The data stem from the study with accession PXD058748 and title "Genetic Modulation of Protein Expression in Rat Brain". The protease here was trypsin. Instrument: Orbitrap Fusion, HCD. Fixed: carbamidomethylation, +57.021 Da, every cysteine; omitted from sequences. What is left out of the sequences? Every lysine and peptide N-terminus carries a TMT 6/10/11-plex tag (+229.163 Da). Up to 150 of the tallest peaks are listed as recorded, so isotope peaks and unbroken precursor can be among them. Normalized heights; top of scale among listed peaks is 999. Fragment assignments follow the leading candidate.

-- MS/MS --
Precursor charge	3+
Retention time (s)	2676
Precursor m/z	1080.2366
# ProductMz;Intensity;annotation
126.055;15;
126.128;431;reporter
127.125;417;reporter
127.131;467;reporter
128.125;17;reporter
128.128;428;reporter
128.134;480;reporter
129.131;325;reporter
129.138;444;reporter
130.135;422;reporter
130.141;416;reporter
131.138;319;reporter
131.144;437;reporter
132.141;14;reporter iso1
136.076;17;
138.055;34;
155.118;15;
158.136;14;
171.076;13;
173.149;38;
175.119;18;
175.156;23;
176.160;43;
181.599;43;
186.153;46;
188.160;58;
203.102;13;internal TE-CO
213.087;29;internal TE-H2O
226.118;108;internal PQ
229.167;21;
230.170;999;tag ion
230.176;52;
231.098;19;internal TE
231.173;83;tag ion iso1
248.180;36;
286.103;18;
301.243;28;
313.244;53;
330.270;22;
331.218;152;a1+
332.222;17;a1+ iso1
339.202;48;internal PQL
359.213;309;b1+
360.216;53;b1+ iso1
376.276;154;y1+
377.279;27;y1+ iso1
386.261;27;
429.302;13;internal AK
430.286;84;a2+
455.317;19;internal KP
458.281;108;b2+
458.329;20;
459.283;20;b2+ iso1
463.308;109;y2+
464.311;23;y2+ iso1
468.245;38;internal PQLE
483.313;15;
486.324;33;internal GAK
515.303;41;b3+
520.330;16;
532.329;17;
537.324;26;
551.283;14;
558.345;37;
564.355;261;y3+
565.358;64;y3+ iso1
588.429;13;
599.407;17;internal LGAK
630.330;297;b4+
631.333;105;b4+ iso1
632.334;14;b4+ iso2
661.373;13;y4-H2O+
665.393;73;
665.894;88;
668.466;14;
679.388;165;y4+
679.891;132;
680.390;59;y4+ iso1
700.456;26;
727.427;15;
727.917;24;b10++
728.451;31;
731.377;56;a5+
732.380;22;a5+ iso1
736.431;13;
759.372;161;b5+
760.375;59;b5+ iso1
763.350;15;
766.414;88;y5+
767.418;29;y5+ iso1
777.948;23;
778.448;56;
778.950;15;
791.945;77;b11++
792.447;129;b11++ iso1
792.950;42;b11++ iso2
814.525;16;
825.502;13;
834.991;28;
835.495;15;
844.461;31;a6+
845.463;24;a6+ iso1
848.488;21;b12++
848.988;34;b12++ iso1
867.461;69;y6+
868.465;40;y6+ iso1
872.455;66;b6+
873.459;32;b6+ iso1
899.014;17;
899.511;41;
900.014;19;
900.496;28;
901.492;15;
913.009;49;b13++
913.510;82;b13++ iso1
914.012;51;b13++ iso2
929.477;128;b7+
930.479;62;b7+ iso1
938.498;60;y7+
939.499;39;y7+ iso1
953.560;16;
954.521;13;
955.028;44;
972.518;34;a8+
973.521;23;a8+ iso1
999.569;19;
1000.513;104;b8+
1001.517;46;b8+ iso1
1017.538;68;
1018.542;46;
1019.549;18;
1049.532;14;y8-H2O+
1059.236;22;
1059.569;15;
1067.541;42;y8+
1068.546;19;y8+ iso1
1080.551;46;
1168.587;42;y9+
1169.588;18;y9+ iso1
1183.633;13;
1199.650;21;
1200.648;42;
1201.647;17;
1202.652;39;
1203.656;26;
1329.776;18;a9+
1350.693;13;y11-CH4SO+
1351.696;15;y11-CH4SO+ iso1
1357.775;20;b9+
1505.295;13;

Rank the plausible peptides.
EVGDELGAKPQLEM(ox)VTEATSDTSK (firm, 99%)

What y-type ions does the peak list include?
y1, y2, y3, y4, y5, y6, y7, y8 and y9.

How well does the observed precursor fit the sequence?
A theoretical m/z of 1080.2371 puts the error at -0.5 ppm.